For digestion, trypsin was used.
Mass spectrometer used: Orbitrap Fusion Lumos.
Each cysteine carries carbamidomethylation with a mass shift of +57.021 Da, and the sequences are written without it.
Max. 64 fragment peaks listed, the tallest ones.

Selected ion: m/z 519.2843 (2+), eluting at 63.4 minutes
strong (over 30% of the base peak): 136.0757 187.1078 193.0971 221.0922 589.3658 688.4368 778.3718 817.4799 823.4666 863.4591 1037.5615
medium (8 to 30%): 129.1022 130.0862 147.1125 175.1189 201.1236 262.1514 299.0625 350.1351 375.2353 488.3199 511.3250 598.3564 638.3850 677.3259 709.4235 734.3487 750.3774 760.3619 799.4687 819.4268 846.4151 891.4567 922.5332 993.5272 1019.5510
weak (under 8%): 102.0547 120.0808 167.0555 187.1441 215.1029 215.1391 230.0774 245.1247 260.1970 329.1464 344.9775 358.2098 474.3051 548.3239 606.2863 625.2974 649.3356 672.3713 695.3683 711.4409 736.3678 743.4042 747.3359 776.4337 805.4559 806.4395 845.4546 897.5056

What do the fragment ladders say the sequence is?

For precursor m/z 519.2843 and charge 2+: neutral mass 1036.554 Da.

y series, C-terminal residue first, counted from water plus a proton (19.018):
y1 175.1189: +156.1011 = R
y2 262.1514: +87.0325 = S
y3 375.2353: +113.0839 = L/I
y4 488.3199: +113.0846 = L/I
y5 589.3658: +101.0459 = T
y6 688.4368: +99.0710 = V
y7 817.4799: +129.0431 = E
Spacing between the final y ion and MH+: 220.08 = a gap consistent with G + Y

b series (read from the N-terminus; start 1.007, a proton):
b2 221.0922: +220.0849 = a gap consistent with G + Y
b3 350.1351: +129.0429 = E
b? 863.4591: +513.3240 = residues not identified by this step
Remainder from the last b ion to MH+ minus water: 156.09 = R

So far the sequence reads {220.0849}EVTLLSR, with masses in place of the unread parts. Any L could be I.

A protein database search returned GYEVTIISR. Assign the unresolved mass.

The gap of 220.0849 is GY, calculated 220.085.
Peptide mass: 1036.555 Da (calculated).

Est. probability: 99%
Explained peaks: y1 (175.1189) | y2 (262.1514) | y3 (375.2353) | y4 (488.3199) | y5 (589.3658) | y6 (688.4368) | y7 (817.4799) | b2 (221.0922) | b3 (350.1351) | b8 (863.4591) | y2-NH3 (245.1247) | y3-NH3 (358.2098) | y7-H2O (799.4687) | a2 (193.0971) | parent (1037.5615) | TI-CO internal (187.1441) | VT internal (201.1236) | TI internal (215.1391) | imm E (102.0547) | imm Y (136.0757)